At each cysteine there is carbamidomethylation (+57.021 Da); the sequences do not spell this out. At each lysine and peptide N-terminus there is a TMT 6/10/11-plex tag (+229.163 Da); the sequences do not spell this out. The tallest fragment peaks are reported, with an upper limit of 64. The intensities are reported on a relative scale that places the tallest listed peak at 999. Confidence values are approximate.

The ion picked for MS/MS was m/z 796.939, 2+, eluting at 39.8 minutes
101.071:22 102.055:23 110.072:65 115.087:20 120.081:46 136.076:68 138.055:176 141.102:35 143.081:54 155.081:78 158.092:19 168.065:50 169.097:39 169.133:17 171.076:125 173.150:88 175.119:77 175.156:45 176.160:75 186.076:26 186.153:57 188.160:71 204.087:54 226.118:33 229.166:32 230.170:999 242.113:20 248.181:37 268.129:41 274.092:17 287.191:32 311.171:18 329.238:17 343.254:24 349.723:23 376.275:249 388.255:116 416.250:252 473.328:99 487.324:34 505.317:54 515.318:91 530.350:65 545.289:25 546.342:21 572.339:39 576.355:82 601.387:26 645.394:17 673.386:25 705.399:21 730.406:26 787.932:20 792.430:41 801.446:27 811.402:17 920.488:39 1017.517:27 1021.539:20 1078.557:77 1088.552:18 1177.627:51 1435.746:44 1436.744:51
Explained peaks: 376.28 is y1 +K, 505.32 is y2 +E, 576.36 is y3 +A, 705.40 is y4 +E, 792.43 is y5 +S, 920.49 is y7 +GA, 1021.54 is y8 +T, 1078.56 is y9 +G, 1177.63 is y10 +V, 416.25 is b1 +W, 515.32 is b2 +V, 572.34 is b3 +G, 673.39 is b4 +T, 730.41 is b5 +G, 801.45 is b6 +A, 1017.52 is b8 +SE, 1088.55 is b9 +A, 388.26 is a1, 487.32 is a2, 645.39 is a4, 787.93 is precursor-H2O^2, 102.06 is E immonium, 230.17 is tag ion
Possible peptides: {"WVGTGASEAEK": "very strong, 99%"}
Mods: only the fixed ones; Formula: C65[13C]8H115N15[15N]2O22; Calculated mass: 1591.8612 Da; Bond coverage: 10 of 10; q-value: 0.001; From protein: Gelsolin (GSN, P06396); Position in protein: 605-615; Taxon: Homo sapiens; Measured neutral mass: 1591.863 Da; Specificity: one end was not made by the enzyme

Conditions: The sample is from Homo sapiens. Sample details: run type: fraction series; material: corneal stroma tissue (surgical lenticule); clinical group: myopia; tmt channels: low myopia (3 pools) and high myopia (3 pools); fraction: fraction 5. Proteolytic enzyme: trypsin. Spectra were recorded on Q Exactive using HCD fragmentation.